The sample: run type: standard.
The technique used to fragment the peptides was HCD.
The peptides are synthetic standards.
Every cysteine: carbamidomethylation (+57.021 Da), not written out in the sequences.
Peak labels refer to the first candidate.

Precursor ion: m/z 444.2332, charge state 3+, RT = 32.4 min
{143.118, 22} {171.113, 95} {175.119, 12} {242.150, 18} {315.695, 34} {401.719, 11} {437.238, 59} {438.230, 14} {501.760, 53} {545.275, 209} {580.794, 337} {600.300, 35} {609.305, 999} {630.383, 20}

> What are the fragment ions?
{"143.118": "a2", "171.113": "b2", "175.119": "y1", "242.150": "b3", "315.695": "y4(2+)", "401.719": "y6(2+)", "437.238": "y7(2+)", "438.230": "precursor-18(3+)", "501.760": "y8(2+)", "545.275": "y9(2+)", "580.794": "y10(2+)", "600.300": "y11-18(2+)", "609.305": "y11(2+)", "630.383": "y4"}

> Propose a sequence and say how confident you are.
1. LGASEAGDWLRR - confident, 99%